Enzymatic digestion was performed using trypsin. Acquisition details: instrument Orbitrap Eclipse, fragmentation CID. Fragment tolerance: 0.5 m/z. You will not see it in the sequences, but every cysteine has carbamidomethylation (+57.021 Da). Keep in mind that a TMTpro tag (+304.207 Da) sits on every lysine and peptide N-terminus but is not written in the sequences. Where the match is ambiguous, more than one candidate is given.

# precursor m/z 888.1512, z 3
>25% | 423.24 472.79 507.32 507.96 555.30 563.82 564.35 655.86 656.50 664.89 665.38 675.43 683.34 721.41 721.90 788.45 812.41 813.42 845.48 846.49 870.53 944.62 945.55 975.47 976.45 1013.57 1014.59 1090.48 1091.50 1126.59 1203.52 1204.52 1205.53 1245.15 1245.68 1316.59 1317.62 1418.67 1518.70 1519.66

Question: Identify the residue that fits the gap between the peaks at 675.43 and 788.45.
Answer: That is a gap of 113.02, so it matches leucine or isoleucine (L/I) (residue mass 113.08).

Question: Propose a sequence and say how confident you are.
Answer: LADALGVSITTLLDYEQGSHVR - 0.99

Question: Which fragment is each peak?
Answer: {"y5": 555.30, "b11-H2O(2+)": 664.89, "b4": 675.43, "y6": 683.34, "b12-H2O(2+)": 721.41, "b5": 788.45, "y7": 812.41, "y7 isotope": 813.42, "b6": 845.48, "b6 isotope": 846.49, "b7": 944.62, "b7 isotope": 945.55, "y8": 975.47, "y8 isotope": 976.45, "b8-H2O": 1013.57, "b8-H2O isotope": 1014.59, "y9": 1090.48, "b19(2+) or b9-H2O": 1126.59, "y10": 1203.52, "y10 isotope": 1204.52, "b21(2+)": 1245.15, "b10": 1245.68, "y11": 1316.59, "y13": 1518.70}

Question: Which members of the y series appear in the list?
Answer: y5, y6, y7, y8, y9, y10, y11 and y13.

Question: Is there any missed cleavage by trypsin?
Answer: Count: 0.

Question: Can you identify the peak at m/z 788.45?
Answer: The ion b5 gives the peak at m/z 788.45; it corresponds to the first 5 residues (LADAL), charge 1+.